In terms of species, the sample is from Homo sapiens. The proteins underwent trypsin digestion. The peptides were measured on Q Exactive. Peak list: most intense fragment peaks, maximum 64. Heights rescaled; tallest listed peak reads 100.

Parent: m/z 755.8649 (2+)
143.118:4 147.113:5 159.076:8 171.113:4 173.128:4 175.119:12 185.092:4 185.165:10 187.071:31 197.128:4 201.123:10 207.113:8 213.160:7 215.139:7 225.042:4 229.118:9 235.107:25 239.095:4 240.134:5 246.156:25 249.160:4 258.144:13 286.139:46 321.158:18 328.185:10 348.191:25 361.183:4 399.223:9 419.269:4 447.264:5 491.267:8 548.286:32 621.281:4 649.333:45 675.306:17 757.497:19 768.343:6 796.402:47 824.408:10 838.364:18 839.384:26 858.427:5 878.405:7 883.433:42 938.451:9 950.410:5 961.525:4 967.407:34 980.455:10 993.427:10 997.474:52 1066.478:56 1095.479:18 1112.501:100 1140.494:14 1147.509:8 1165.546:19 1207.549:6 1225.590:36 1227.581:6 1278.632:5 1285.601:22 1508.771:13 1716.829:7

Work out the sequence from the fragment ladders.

For the precursor at m/z 755.8649 in charge state 2+, the neutral mass is 1509.715 Da.

We read the y series from the C-terminus, starting from water plus a proton (19.018):
y1 147.113: +128.095 = K
y 321.158: +174.045 = a gap consistent with S + S
y 491.267: +170.109 = perhaps A + V, or G + L/I (order unknown)
y 548.286: +57.019 = G
y 649.333: +101.047 = T
y 796.402: +147.069 = F
y 883.433: +87.031 = S
y 997.474: +114.041 = N
y 1112.501: +115.027 = D
y 1225.590: +113.089 = L/I
Gap from the last y ion to MH+: 285.13 = perhaps E + R, or V + W (order unknown)

Reading from the N-terminal end, the b series starts at a proton (1.007):
b 187.071: +186.064 = perhaps W, or A + D, or E + G (order unknown)
b 286.139: +99.068 = V
b 399.223: +113.084 = L/I

These singly charged ions give only part of the sequence: (186.064 Da)VLDNSFTG(170.109 Da)(174.045 Da)K. Each L may be isoleucine.

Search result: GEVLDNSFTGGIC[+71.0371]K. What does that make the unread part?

GE weighs 186.064, for the gap of 186.064.
GI weighs 170.106, for the gap of 170.109.
C[+71.0371] weighs 174.046, for the gap of 174.045.
The whole peptide comes to 1509.713 Da, against 1509.715 measured.

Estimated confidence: 90%
Fragment ions: y10 at 1112.501; y9 at 997.474; y7 at 796.402; b3 at 286.139; y6 at 649.333; y8 at 883.433; y11 at 1225.590; y5 at 548.286; b2 at 187.071; int(SF) at 235.107; y10-NH3 at 1095.479; y2 at 321.158; a3 at 258.144; int(VL-CO) at 185.165; int(EV-CO) at 201.123; y9-NH3 at 980.455; int(VLD) at 328.185; b4 at 399.223; int(EV) at 229.118; y4 at 491.267; a2 at 159.076; int(SF-CO) at 207.113; int(VL) at 213.160; y1 at 147.113; int(GI) at 171.113; int(GI-CO) at 143.118